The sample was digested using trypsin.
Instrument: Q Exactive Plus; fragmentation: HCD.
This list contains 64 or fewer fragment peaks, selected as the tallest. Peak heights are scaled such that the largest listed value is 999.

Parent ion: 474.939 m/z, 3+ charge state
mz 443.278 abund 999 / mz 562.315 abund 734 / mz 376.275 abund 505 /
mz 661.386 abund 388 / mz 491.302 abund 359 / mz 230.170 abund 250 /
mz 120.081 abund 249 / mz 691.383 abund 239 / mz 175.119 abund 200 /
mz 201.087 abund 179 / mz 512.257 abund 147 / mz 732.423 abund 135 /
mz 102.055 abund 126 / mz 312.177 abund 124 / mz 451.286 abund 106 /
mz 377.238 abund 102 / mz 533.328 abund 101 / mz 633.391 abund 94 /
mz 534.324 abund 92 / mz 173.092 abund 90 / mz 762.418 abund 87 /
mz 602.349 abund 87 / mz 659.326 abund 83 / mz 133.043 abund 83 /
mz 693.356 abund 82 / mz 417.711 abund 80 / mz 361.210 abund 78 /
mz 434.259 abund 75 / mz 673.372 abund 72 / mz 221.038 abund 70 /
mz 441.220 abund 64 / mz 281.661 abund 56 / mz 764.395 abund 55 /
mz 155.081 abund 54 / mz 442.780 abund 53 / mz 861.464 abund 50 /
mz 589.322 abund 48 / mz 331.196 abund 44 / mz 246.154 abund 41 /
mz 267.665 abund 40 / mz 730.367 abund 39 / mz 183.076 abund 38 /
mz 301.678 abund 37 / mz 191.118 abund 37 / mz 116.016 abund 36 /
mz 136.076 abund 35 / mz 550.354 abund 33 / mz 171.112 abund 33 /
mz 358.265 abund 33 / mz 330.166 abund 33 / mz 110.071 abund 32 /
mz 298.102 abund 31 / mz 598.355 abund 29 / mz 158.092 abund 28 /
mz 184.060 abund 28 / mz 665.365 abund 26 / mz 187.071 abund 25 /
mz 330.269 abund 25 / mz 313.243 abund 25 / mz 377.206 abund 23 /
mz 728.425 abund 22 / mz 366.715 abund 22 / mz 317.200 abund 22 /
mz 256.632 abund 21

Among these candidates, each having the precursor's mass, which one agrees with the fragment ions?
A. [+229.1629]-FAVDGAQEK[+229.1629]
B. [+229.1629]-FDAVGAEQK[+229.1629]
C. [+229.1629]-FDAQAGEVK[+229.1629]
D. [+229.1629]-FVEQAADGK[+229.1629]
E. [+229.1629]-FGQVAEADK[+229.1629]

E = [+229.1629]-FGQVAEADK[+229.1629]. Counting the matched b and y ions gives 2 for A, 2 for B, 2 for C, 2 for D and 11 for E.

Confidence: 0.99
Matched peaks:
m/z 562.32: b3
m/z 376.28: y1
m/z 661.39: b4
m/z 491.30: y2
m/z 230.17: cleaved tag
m/z 120.08: immonium F
m/z 691.38: y4
m/z 201.09: internal AE
m/z 732.42: b5
m/z 102.06: immonium E
m/z 377.24: b1
m/z 633.39: a4
m/z 534.32: a3
m/z 173.09: internal AE-CO
m/z 762.42: y5
m/z 434.26: b2
m/z 673.37: y4-H2O
m/z 861.46: b6
m/z 246.15: y2++
m/z 183.08: internal AE-H2O
m/z 171.11: internal VA
m/z 358.27: y1-H2O
m/z 187.07: internal AD
Looks chimeric with: [+229.1629]-FVGC[+57.0215]AFAEHR (3+), giving y1 175.12, y2 312.18, y3 441.22, y4 512.26, b3 533.33, y5 659.33, b4 693.36, y6 730.37, b5 764.40